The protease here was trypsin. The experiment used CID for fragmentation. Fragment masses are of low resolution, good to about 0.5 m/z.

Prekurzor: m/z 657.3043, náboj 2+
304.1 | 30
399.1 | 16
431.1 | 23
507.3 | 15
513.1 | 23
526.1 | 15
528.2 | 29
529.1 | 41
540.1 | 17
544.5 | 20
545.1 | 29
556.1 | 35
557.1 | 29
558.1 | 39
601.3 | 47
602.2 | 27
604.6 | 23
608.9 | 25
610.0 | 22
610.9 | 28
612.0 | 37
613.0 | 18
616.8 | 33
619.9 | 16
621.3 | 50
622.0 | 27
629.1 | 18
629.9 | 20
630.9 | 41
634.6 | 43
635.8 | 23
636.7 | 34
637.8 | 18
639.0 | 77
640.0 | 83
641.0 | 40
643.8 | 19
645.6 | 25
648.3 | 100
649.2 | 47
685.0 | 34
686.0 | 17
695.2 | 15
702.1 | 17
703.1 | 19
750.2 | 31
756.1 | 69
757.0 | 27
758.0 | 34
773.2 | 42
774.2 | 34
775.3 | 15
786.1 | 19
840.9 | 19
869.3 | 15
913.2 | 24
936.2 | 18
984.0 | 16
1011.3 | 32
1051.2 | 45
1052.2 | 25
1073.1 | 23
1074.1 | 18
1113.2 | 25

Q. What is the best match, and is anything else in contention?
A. FDDYDLNNVAK [0.95]

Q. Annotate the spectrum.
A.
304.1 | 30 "unknown"
399.1 | 16 "unknown"
431.1 | 23 "y4"
507.3 | 15 "unknown"
513.1 | 23 "a4"
526.1 | 15 "unknown"
528.2 | 29 "unknown"
529.1 | 41 "unknown"
540.1 | 17 "unknown"
544.5 | 20 "unknown"
545.1 | 29 "unknown"
556.1 | 35 "unknown"
557.1 | 29 "unknown"
558.1 | 39 "unknown"
601.3 | 47 "unknown"
602.2 | 27 "unknown"
604.6 | 23 "unknown"
608.9 | 25 "unknown"
610.0 | 22 "unknown"
610.9 | 28 "unknown"
612.0 | 37 "unknown"
613.0 | 18 "unknown"
616.8 | 33 "unknown"
619.9 | 16 "unknown"
621.3 | 50 "unknown"
622.0 | 27 "unknown"
629.1 | 18 "unknown"
629.9 | 20 "unknown"
630.9 | 41 "unknown"
634.6 | 43 "unknown"
635.8 | 23 "unknown"
636.7 | 34 "unknown"
637.8 | 18 "unknown"
639.0 | 77 "unknown"
640.0 | 83 "unknown"
641.0 | 40 "unknown"
643.8 | 19 "unknown"
645.6 | 25 "unknown"
648.3 | 100 "precursor-H2O(2+)"
649.2 | 47 "unknown"
685.0 | 34 "unknown"
686.0 | 17 "unknown"
695.2 | 15 "unknown"
702.1 | 17 "unknown"
703.1 | 19 "unknown"
750.2 | 31 "unknown"
756.1 | 69 "unknown"
757.0 | 27 "unknown"
758.0 | 34 "unknown"
773.2 | 42 "y7"
774.2 | 34 "unknown"
775.3 | 15 "unknown"
786.1 | 19 "unknown"
840.9 | 19 "unknown"
869.3 | 15 "unknown"
913.2 | 24 "unknown"
936.2 | 18 "unknown"
984.0 | 16 "unknown"
1011.3 | 32 "unknown"
1051.2 | 45 "unknown"
1052.2 | 25 "unknown"
1073.1 | 23 "unknown"
1074.1 | 18 "unknown"
1113.2 | 25 "unknown"

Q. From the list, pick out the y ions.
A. y4 and y7.

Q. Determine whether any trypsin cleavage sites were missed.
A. None.